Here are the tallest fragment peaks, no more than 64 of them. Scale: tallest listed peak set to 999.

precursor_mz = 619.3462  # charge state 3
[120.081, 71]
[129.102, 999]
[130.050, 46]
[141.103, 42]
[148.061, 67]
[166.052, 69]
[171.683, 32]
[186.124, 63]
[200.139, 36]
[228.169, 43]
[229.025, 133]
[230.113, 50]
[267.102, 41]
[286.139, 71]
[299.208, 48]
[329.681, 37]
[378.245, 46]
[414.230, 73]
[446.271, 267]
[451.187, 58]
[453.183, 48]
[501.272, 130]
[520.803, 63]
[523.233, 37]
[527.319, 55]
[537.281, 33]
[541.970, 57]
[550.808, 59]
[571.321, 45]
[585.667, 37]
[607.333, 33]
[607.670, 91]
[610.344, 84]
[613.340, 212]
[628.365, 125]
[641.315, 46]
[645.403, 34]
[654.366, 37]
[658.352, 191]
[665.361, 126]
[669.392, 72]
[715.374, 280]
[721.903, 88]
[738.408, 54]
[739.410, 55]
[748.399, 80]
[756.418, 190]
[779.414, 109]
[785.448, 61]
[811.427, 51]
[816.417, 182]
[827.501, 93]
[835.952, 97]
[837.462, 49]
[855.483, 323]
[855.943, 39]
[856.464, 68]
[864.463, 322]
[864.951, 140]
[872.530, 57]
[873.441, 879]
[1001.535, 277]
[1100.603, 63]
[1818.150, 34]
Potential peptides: {"KGIDLTQVKGTGPDGRIT": 0.99}
Formula: C79H138N24O27
Monoisotopic mass: 1855.0163 Da
Error: +0.2 ppm
Bond coverage: 13 of 17
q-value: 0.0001
Taxon: Homo sapiens
Annotation:
mz,ion
446.271,y4+
658.352,y6+ +PD
329.681,y6++
715.374,y7+ +G
816.417,y8+ +T
873.441,y9+ +G
1001.535,y10+ +K
501.272,y10++
1100.603,y11+ +V
550.808,y11++
665.361,y13++ +TQ
721.903,y14++ +L
779.414,y15++ +D
835.952,y16++ +I
864.463,y17++ +G
186.124,b2+ +KG
299.208,b3+ +I
414.230,b4+ +D
527.319,b5+ +L
628.365,b6+ +T
756.418,b7+ +Q
855.483,b8+ +V
520.803,b10++ +KG
641.315,y6-NH3+
855.943,y17-NH3++
141.103,b3-H2O++
610.344,b6-H2O+
738.408,b7-H2O+
739.410,b7-NH3+
827.501,a8+
613.340,prec-H2O+++
228.169,VK internal
230.113,TQ internal
286.139,GID internal

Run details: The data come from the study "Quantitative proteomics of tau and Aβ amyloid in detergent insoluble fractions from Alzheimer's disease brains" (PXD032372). Taxonomy: Homo sapiens. Sample conditions: material: frontal cortex; clinical group: Alzheimer's disease. Digestion: Lys-N. Fragmentation was carried out by HCD, with Orbitrap Eclipse as the instrument.